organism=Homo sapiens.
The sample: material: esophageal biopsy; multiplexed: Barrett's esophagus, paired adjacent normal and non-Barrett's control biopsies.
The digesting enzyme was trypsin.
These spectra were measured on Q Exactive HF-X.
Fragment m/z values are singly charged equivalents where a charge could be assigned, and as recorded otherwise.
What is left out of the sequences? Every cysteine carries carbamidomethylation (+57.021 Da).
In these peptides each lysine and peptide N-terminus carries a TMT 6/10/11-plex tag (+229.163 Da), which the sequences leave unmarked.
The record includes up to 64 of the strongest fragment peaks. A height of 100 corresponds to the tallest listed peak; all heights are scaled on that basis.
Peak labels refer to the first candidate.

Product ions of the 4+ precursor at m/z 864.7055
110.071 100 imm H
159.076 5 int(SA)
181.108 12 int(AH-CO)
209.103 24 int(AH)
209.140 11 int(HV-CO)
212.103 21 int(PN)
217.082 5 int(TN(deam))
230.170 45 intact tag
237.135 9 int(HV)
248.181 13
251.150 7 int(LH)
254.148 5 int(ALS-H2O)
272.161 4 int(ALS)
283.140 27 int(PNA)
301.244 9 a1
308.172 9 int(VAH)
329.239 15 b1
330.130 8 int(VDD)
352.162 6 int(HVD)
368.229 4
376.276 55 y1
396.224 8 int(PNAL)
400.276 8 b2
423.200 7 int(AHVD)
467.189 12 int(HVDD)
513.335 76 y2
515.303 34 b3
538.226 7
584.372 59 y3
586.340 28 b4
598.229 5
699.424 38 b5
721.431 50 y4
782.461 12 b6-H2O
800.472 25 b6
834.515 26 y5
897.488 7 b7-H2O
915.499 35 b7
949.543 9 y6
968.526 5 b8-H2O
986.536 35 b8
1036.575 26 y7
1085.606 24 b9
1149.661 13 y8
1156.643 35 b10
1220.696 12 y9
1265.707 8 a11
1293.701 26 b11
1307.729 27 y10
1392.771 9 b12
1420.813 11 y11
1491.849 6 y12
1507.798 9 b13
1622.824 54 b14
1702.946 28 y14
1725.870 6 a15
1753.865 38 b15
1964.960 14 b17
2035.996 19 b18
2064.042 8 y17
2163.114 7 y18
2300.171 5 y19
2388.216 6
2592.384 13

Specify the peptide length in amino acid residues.
It contains 29 residues.

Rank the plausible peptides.
VADALTN(deam)AVAHVDDMPNALSALSDLHAHK (0.99)

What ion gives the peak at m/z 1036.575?
The ion y7 gives the peak at m/z 1036.575; it corresponds to the last 7 residues (SDLHAHK), charge 1+.

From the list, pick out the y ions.
y1, y2, y3, y4, y5, y6, y7, y8, y9, y10, y11, y12, y14, y17, y18 and y19.

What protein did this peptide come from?
Hemoglobin subunit alpha (HBA1, P69905), residues 63 to 91.